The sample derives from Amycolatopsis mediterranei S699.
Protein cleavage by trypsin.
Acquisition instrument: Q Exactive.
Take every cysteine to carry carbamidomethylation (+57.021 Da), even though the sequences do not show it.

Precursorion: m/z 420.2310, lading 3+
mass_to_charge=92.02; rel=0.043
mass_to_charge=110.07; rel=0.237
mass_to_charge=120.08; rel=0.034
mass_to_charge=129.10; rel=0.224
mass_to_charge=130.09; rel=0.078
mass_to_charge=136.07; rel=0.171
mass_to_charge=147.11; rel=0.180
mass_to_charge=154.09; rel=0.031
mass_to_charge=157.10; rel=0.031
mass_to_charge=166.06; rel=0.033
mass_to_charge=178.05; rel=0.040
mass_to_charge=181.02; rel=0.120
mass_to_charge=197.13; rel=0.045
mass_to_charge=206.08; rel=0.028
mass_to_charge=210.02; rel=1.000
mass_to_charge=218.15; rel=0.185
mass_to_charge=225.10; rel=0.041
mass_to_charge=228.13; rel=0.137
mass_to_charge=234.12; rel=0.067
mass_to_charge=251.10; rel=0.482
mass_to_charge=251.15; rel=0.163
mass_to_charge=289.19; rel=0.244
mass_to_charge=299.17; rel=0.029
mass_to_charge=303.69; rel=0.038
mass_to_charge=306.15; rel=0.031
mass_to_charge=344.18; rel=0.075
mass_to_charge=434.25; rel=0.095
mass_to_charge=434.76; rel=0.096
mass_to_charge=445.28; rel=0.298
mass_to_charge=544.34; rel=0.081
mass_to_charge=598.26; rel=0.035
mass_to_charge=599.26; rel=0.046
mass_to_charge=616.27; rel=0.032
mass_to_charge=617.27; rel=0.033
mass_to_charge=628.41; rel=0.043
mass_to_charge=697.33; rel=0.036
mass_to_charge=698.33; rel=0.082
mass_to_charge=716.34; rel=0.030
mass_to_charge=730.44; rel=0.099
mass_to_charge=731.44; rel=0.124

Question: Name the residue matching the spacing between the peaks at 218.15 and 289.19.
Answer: Taking the difference yields 71.04, in agreement with alanine (A), residue mass 71.04.

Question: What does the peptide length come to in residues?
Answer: Its length is 12 residues.

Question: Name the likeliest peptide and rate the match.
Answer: DYLHSVVGVAAK (confidence 99%)

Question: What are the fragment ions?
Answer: 251.10 -> a2, 445.28 -> y5, 289.19 -> y3, 110.07 -> imm(H), 129.10 -> y1-H2O, 218.15 -> y2, 147.11 -> y1, 136.07 -> imm(Y), 251.15 -> internal LH, 228.13 -> internal GVA, 730.44 -> y8, 434.25 -> y9(2+), 544.34 -> y6, 130.09 -> y1-NH3, 225.10 -> internal HS, 697.33 -> b6-H2O, 598.26 -> b5-H2O, 616.27 -> b5, 157.10 -> internal VG, 299.17 -> internal GVAA

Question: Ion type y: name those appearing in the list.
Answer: y1, y2, y3, y5, y6, y8 and y9.

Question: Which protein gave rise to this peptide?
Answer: DNA polymerase I (polA, A0A9R0P256), residues 784 to 795.

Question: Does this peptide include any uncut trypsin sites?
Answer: No missed cleavages.

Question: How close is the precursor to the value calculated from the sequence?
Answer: m/z (calc) = 420.2312; error = -0.4 ppm.